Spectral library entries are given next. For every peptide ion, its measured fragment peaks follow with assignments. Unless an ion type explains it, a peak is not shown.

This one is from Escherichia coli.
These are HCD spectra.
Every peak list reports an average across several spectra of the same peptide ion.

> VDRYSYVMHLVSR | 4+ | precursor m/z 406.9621
136.08 56 imm. Y
175.12 25 y1
223.16 8 internal-HL-CO
245.12 12 y2-NH3
251.15 11 internal-HL
262.15 15 y2
269.11 14 internal-MH
306.18 53 y5++
361.22 60 y3
371.20 7 b3
371.70 18 y6++
421.24 9 y7++
470.91 13 y11+++
474.30 100 y4
509.26 49 y12+++
522.23 14 internal-DRYS
611.36 67 y5
621.30 9 b5
742.40 33 y6
756.37 18 a6
784.36 42 b6
Certainty: 0.99

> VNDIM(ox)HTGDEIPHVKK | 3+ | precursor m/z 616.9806
129.10 63 y1-H2O
147.11 22 y1
186.12 58 a2
214.12 33 b2
235.12 39 internal-PH
275.21 32 y2
304.70 25 y5++
374.28 20 y3
474.76 64 y8-NH3++
608.39 100 y5
704.35 17 y12++
818.42 30 y14++
875.43 57 y15++
948.51 70 y8-NH3
1260.69 16 y11
Certainty: 0.99